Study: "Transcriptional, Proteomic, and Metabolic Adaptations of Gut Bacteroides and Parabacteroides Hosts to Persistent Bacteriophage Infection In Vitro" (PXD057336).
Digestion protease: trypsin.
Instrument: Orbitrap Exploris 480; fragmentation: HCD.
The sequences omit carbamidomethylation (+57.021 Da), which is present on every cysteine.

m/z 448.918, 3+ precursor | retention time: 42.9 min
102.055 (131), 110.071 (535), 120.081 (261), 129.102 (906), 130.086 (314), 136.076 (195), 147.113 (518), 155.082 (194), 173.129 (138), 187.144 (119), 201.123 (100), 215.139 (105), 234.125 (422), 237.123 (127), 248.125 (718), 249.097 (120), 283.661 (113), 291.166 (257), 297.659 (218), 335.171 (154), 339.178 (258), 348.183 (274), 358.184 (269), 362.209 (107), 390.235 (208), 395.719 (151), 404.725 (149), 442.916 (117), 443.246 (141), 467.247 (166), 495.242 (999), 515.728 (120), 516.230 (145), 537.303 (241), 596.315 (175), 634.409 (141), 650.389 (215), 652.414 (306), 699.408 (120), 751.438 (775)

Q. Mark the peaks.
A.
- 147.113: y1 +K
- 291.166: y3 +GS
- 390.235: y4 +V
- 537.303: y5 +F
- 650.389: y6 +L
- 751.438: y7 +T
- 358.184: b3 +RSN
- 495.242: b4 +H
- 248.125: b4++
- 297.659: b5++ +V
- 348.183: b6++ +T
- 404.725: b7++ +L
- 129.102: y1-H2O
- 130.086: y1-NH3
- 339.178: b6-H2O++
- 395.719: b7-H2O++
- 467.247: a4
- 442.916: precursor-H2O+++
- 443.246: precursor-NH3+++
- 173.129: VT-CO internal
- 187.144: TL-CO internal
- 201.123: VT internal
- 215.139: TL internal
- 362.209: TLF internal
- 110.071: imm H
- 120.081: imm F

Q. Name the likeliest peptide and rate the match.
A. RSNHVTLFVGSK
ID confidence: very strong

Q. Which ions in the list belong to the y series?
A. y1, y3, y4, y5, y6 and y7.

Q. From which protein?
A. Large ribosomal subunit protein uL22 (rplV, A0A3E4L2D6, Bacteroides intestinalis), residues 118 to 129.

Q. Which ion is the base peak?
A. m/z 495.242 is due to b4, that is, the first 4 residues (RSNH), charge 1+.

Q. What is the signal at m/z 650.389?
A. m/z 650.389 represents y6, namely the last 6 residues (LFVGSK), charge 1+.